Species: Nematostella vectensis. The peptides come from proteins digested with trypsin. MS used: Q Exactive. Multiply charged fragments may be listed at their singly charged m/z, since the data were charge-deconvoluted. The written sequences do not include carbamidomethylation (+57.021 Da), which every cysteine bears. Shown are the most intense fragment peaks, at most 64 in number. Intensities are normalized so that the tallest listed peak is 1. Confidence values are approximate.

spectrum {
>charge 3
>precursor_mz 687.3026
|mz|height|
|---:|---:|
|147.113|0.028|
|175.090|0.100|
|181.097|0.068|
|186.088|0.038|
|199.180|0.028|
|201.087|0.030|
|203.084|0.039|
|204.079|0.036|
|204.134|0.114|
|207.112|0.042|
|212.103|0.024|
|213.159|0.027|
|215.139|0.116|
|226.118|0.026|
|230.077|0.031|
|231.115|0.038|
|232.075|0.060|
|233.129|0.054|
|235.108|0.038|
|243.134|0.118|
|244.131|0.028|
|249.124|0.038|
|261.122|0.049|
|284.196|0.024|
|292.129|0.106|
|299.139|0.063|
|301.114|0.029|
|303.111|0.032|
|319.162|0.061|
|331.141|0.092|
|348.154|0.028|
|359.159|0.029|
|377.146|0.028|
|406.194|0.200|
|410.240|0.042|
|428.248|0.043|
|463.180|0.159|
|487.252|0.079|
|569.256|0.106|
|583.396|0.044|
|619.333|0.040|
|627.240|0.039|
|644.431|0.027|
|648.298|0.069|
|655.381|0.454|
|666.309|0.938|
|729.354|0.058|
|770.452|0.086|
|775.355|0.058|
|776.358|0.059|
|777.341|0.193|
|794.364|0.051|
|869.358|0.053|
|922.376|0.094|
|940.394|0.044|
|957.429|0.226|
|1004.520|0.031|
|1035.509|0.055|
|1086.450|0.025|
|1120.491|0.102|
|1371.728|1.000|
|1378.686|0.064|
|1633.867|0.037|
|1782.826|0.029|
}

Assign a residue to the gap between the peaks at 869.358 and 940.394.
Observed difference: 71.036. Matching residue: alanine (A). Residue mass: 71.037.

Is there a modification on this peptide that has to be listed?
No modifications to list.

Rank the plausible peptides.
LEYSFNDAYYQPYSDGK, probability 0.99

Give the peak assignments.
147.11 (y1+); 204.13 (y2+); 319.16 (y3+); 569.26 (y5+); 666.31 (y6+); 794.36 (y7+); 957.43 (y8+); 1120.49 (y9+); 243.13 (b2+); 406.19 (b3+); 869.36 (b7+); 940.39 (b8+); 648.30 (y6-H2O+); 776.36 (y7-H2O+); 777.34 (y7-NH3+); 1086.45 (b9-NH3+); 215.14 (a2+); 207.11 (int SF-CO); 226.12 (int QP); 230.08 (int ND); 233.13 (int PY-CO); 235.11 (int SF); 261.12 (int PY); 292.13 (int YQ); 301.11 (int NDA); 348.15 (int PYS); 377.15 (int FND); 463.18 (int PYSD)

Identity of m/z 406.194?
The peak at m/z 406.194 is the ion b3+, which here means the first 3 residues (LEY), charge 1+.

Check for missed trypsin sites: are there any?
Missed sites: 0.